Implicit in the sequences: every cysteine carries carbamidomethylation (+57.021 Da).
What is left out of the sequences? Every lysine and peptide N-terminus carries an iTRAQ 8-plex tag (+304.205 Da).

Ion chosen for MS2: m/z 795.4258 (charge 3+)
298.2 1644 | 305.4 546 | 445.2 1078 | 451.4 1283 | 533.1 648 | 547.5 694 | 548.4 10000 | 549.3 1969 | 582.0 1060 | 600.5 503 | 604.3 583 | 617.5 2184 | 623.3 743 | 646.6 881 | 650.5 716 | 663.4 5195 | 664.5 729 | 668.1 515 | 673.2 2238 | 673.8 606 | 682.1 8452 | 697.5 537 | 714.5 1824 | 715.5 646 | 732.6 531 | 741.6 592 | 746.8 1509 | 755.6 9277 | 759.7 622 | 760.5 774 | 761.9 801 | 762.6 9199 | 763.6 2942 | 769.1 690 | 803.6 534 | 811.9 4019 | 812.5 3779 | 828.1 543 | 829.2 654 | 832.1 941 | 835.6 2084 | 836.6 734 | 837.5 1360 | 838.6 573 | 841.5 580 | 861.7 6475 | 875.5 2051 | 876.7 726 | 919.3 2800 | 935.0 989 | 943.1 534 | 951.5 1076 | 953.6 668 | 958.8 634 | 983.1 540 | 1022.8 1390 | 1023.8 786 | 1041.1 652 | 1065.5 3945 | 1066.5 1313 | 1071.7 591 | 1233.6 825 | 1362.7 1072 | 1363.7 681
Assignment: TGCTINNPAEFIVDPK 0.99
Formula: C91[13C]14H170N26[15N]2O32S
Calculated mass: 2383.2667 Da
Precursor error: -4.7 ppm
Bond coverage: 12 of 15
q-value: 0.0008
From protein: Filamin B (Flnb, A0A0G2JXT8)
Protein positions: 658-673
Measured neutral mass: 2383.256 Da
Labelled peaks: 451.4: y1, 548.4: y2, 549.3: y2 isotope, 582.0: b8^2, 617.5: b9^2, 623.3: b3, 663.4: y3, 664.5: y3 isotope, 682.1: b10^2, 755.6: b11^2, 762.6: y4, 763.6: y4 isotope, 811.9: b12^2, 837.5: b5, 838.6: b5 isotope, 861.7: b13^2, 875.5: y5, 876.7: y5 isotope, 919.3: b14^2, 951.5: b6, 1022.8: y6, 1023.8: y6 isotope, 1065.5: b7, 1066.5: b7 isotope, 1233.6: b9, 1362.7: b10, 1363.7: b10 isotope

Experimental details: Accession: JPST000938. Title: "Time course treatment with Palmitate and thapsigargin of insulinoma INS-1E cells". The sample was taken from Rattus rattus. Conditions of this sample: material: INS-1E insulinoma cells; strain: INS-1E. For digestion, trypsin was used. Data were collected with CID fragmentation on LTQ Orbitrap Velos. Low-resolution MS/MS; allow 0.5 m/z on fragment masses.